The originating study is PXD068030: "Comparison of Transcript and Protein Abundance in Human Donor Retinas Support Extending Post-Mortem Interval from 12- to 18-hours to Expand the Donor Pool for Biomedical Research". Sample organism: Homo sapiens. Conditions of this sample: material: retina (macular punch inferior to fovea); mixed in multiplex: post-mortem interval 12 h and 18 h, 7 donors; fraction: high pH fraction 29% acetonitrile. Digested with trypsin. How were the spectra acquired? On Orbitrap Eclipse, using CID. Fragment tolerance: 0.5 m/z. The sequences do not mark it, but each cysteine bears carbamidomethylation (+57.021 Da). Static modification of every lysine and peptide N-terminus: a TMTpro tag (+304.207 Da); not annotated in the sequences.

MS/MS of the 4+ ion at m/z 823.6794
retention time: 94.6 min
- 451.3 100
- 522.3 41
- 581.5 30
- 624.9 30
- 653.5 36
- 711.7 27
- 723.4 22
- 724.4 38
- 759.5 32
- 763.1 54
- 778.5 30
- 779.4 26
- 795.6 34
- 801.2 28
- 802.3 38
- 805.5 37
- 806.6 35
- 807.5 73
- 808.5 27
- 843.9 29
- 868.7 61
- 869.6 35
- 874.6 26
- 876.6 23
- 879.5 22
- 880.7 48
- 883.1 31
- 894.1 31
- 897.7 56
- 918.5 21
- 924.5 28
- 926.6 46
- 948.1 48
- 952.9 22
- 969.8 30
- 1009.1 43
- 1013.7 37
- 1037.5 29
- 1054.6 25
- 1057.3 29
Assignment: QDSTAPSSTSSSDPILDFNISLAMAK (90%)
Formula: C129[13C]14H233N31[15N]4O50S
Calculated mass: 3290.6837 Da
Mass error: +1.4 ppm
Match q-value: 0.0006
Protein match: Na(+)/H(+) exchange regulatory cofactor NHE-RF1 (NHERF1, O14745)
Position in protein: 306-331
Species: Homo sapiens
Peak labels:
- 451.3 100 [y1]
- 522.3 41 [y2]
- 581.5 30 [none]
- 624.9 30 [none]
- 653.5 36 [y3]
- 711.7 27 [none]
- 723.4 22 [none]
- 724.4 38 [y4]
- 759.5 32 [none]
- 763.1 54 [none]
- 778.5 30 [b13 2+]
- 779.4 26 [none]
- 795.6 34 [none]
- 801.2 28 [none]
- 802.3 38 [none]
- 805.5 37 [none]
- 806.6 35 [none]
- 807.5 73 [b5]
- 808.5 27 [b5 isotope]
- 843.9 29 [none]
- 868.7 61 [none]
- 869.6 35 [none]
- 874.6 26 [b15-H2O 2+]
- 876.6 23 [none]
- 879.5 22 [none]
- 880.7 48 [none]
- 883.1 31 [none]
- 894.1 31 [none]
- 897.7 56 [none]
- 918.5 21 [none]
- 924.5 28 [y6]
- 926.6 46 [y14 2+]
- 948.1 48 [none]
- 952.9 22 [none]
- 969.8 30 [y15 2+]
- 1009.1 43 [none]
- 1013.7 37 [y16 2+]
- 1037.5 29 [y7]
- 1054.6 25 [none]
- 1057.3 29 [y17 2+]